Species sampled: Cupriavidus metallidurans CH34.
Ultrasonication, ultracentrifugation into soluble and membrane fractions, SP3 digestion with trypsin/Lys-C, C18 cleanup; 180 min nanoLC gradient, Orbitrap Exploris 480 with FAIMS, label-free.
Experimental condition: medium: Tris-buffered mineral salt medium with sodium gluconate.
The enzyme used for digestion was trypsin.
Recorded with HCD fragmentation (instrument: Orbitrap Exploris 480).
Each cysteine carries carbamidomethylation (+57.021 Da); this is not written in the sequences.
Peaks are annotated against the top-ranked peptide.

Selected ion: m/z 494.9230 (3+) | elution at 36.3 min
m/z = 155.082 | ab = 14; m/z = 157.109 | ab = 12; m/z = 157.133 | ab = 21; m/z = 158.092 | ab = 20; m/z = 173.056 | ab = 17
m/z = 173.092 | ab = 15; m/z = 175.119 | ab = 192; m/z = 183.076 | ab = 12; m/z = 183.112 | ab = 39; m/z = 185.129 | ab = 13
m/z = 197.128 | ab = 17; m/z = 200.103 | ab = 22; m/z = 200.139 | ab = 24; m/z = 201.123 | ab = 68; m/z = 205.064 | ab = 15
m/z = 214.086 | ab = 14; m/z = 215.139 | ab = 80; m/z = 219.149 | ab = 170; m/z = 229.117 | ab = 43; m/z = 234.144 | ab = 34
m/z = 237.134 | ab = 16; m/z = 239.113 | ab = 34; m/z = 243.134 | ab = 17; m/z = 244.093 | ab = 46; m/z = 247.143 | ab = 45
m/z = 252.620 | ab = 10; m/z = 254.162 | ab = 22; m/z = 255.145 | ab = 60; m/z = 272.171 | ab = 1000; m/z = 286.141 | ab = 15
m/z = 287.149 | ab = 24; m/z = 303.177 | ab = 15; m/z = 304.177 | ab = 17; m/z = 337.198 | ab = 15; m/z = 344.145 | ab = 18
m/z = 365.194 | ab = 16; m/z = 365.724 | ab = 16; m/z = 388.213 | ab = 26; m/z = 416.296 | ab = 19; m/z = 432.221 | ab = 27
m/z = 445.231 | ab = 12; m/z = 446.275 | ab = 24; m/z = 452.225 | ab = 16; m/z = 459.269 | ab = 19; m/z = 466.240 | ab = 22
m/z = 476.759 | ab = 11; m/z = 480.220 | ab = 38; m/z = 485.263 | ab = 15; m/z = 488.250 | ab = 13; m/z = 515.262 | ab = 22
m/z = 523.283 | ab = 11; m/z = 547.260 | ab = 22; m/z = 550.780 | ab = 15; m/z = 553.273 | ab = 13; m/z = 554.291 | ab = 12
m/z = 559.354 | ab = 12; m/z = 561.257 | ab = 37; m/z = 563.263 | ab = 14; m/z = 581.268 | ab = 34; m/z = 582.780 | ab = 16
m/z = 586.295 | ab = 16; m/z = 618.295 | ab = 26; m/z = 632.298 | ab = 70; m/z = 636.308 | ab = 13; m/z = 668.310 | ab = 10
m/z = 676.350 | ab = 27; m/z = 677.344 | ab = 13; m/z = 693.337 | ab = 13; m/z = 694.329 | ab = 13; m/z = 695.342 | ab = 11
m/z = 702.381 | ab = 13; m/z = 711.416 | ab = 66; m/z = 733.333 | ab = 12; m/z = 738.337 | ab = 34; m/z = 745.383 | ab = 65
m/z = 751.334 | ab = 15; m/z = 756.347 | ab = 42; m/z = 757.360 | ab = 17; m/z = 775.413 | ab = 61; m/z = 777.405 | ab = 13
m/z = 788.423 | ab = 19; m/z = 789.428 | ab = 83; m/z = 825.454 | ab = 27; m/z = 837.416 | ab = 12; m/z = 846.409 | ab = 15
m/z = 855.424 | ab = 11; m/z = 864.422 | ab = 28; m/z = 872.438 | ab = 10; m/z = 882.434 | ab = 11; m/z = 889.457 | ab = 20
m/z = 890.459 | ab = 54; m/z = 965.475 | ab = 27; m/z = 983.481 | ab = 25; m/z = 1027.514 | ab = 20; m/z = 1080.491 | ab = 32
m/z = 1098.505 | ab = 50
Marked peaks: 175.119 is y1, 272.171 is y2, 488.250 is y4, 702.381 is y6, 890.459 is y8, 1027.514 is y9, 229.117 is b2, 286.141 is b3, 882.434 is b9, 157.109 is y1-H2O, 158.092 is y1-NH3, 254.162 is y2-H2O, 255.145 is y2-NH3, 872.438 is y8-H2O, 676.350 is b7-H2O, 864.422 is b9-H2O, 201.123 is a2, 173.056 is internal DG, 197.128 is internal TI-H2O, 215.139 is internal TI, 237.134 is internal VH, 239.113 is internal HT, 244.093 is internal DGA, 365.194 is internal GAVH
Proposed peptide: IDGAVHTSTITDPR (firm, 99%)
Modifications: none | Formula: C62H103N19O23 | Precursor mass error: -0.2 ppm | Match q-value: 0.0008 | Protein: AB hydrolase-1 domain-containing protein (Rmet_2691, Q1LJW2) | Observed mass: 1481.747 Da | Stretches of unproven order: I1-D2, A4-V5, T7-S8, T11-D12